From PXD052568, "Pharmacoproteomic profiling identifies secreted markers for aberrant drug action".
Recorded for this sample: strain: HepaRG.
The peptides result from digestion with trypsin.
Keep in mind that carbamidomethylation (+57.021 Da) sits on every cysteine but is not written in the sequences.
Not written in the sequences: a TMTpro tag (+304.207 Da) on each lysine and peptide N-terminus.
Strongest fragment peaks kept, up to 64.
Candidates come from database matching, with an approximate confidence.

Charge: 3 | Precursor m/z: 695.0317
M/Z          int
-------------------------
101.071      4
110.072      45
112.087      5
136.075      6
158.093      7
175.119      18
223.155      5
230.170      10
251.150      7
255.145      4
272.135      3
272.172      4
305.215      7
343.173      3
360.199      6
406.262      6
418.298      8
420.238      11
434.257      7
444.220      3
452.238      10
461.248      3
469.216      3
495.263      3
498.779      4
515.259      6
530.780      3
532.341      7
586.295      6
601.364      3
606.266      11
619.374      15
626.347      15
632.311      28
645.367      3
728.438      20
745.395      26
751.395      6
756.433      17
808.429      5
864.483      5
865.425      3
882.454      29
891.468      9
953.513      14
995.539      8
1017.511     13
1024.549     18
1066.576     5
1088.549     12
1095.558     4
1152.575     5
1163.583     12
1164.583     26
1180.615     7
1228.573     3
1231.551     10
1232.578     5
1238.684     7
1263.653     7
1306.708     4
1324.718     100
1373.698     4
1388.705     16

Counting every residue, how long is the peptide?
Its length is 16 residues.

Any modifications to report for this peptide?
Yes, it has oxidation on M5.

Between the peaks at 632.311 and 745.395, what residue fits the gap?
Spacing 113.084 -> leucine or isoleucine (L/I), residue mass 113.084.

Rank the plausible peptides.
LNSHM[Oxidation]NALHLGSQANR
Conf.: 99%

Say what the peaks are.
101.07 = imm. Q; 110.07 = imm. H; 112.09 = imm. R-NH3; 158.09 = y1-NH3; 175.12 = y1; 223.16 = int(LH-CO); 251.15 = int(LH); 272.14 = y2-NH3; 305.22 = cleaved tag; 343.17 = y3-NH3; 360.20 = y3; 418.30 = b1; 452.24 = b5++; 532.34 = b2; 601.36 = b3-H2O; 619.37 = b3; 632.31 = y6; 728.44 = a4; 745.40 = y7; 756.43 = b4; 865.43 = y8-NH3; 882.45 = y8; 953.51 = b6-CH4SO; 995.54 = y9; 1017.51 = b6; 1024.55 = b7-CH4SO; 1066.58 = y10; 1088.55 = b7; 1163.58 = y11-NH3; 1180.62 = y11; 1263.65 = y12-CH4SO

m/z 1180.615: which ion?
m/z 1180.615 is due to y11, that is, the last 11 residues (NALHLGSQANR), charge 1+.

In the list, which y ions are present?
y1, y3, y6, y7, y8, y9, y10 and y11.

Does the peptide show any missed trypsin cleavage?
None were missed.

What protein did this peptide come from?
Glucose-6-phosphate 1-dehydrogenase (G6PD, P11413), residues 121 to 136.